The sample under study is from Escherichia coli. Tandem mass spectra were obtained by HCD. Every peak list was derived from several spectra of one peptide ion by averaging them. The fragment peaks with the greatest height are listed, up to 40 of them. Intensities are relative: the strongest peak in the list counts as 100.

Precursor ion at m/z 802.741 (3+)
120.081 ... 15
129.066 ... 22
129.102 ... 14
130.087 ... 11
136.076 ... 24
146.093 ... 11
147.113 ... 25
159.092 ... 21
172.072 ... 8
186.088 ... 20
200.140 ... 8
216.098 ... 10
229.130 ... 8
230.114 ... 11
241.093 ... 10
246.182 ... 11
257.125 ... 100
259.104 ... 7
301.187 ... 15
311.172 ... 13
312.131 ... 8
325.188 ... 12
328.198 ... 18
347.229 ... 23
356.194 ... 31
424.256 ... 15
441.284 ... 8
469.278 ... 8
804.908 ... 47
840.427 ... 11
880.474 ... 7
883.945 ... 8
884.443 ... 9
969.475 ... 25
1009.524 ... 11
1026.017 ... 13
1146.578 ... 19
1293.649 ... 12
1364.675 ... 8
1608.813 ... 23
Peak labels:
147.113: y1 +K
246.182: y2 +V
347.229: y3 +T
880.474: y8
1009.524: y9 +E
1146.578: y10 +H
1293.649: y11 +F
1364.675: y12 +A
1608.813: y14 +PF
804.908: y14++
840.427: y15++ +A
883.945: y16++ +S
969.475: y18++ +GN
1026.017: y19++ +L
129.066: b2 +AG
257.125: b3 +Q
356.194: b4 +V
469.278: b5 +L
129.102: y1-H2O
130.087: y1-NH3
229.130: a3
328.198: a4
441.284: a5
172.072: internal GN
186.088: internal GQ
241.093: internal GNS-H2O
259.104: internal GNS
120.081: imm. F
884.443: y16++ 13C
ID: AGQVLGNSAPFAFHEDFTGITVK
Probability: 99%
Other candidates: nothing close
Monoisotopic mass: 2405.2016 Da | Explained intensity: 78% | Bond coverage: 15 of 22